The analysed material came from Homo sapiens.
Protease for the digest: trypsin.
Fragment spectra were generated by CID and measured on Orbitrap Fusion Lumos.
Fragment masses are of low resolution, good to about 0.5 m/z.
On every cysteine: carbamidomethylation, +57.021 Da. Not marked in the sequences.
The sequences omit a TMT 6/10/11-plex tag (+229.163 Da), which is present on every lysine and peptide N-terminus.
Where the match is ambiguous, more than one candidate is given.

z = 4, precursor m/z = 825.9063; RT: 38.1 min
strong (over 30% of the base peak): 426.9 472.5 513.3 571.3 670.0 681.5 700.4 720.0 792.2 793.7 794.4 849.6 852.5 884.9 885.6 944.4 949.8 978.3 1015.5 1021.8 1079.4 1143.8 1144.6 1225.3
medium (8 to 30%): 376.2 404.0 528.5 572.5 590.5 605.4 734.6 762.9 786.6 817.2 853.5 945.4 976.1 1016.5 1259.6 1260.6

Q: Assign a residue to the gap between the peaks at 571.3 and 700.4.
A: The peaks are 129.1 apart, matching glutamate (E) with residue mass 129.0.

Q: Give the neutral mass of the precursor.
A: The expression (m/z − 1.00728) × 4 evaluates to 3299.596 Da.

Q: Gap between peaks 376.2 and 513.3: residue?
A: The observed gap, 137.1, agrees with the residue mass of histidine (H), 137.1.

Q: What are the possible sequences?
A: NQVEEDAEDSGEADDEEKPEIHK - 0.99

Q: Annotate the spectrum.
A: y13^2 978.3 | y15^2 1079.4 | y10^2 849.6 | y14^2 1021.8 | b4 700.4 | y11^2 884.9 | b3 571.3 | b18^2 1225.3 | y5 852.5 | b6 944.4 | b8 1144.6 | y14^3 681.5 | y12^2 949.8 | y5^2 426.9 | y15^3 720.0 | y2 513.3 | y7^2 670.0 | y16^2 1143.8 | b7 1015.5 | y8^2 734.6 | b7 13C 1016.5 | y1 376.2 | y11^3 590.5 | b22^3 976.1 | y17^3 786.6 | b9 1259.6 | b6 13C 945.4 | y5 13C 853.5 | y16^3 762.9 | b9 13C 1260.6 | y6^2 605.4

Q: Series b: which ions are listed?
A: b3, b4, b6, b7, b8, b9, b18 and b22.

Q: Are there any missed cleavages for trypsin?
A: Missed cleavages: none.

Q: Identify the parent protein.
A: WD repeat and HMG-box DNA-binding protein 1 (WDHD1, O75717), residues 859 to 881.

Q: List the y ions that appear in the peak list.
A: y1, y2, y5, y6, y7, y8, y10, y11, y12, y13, y14, y15, y16 and y17.